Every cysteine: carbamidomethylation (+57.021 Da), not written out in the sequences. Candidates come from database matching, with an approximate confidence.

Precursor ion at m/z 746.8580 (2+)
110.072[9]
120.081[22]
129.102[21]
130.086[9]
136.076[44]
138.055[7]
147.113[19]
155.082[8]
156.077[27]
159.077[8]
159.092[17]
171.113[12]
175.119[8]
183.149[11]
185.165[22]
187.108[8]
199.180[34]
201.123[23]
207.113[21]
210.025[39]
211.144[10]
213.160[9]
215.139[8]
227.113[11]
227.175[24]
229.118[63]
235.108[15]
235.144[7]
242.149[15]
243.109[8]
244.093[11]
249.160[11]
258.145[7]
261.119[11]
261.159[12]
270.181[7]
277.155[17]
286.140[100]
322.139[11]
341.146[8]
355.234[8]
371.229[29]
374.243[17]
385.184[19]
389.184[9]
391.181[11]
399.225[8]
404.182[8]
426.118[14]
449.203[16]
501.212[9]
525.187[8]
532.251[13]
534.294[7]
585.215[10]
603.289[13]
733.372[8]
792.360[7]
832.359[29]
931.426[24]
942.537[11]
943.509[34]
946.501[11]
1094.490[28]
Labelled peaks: 156.077 -> y1 +H; 227.113 -> y2 +A; 385.184 -> y4 +GT; 532.251 -> y5 +F; 603.289 -> y6 +A; 832.359 -> y8 +ND; 931.426 -> y9 +V; 1094.490 -> y10 +Y; 171.113 -> b2 +LG; 286.140 -> b3 +D; 399.225 -> b4 +I; 258.145 -> a3; 371.229 -> a4; 449.203 -> internal-GDIY; 110.072 -> H immonium; 120.081 -> F immonium; 136.076 -> Y immonium
Proposed peptide: LGDIYVNDAFGTAH
Posterior probability: 99%
Modified residues: none; Elemental formula: C67H97N17O22; Bonds covered: 10 of 13; Neutral mass: 1491.701 Da; Specificity: one end was not made by the enzyme; Order taken from the database: L1-G2, N7-D8, G11-T12

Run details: Origin (species): Porites lobata. Sample conditions: material: coral fragment; extract: host S9 post-mitochondrial protein fraction, tryptic digest. Enzyme used for proteolysis: trypsin. Measured on Q Exactive (HCD).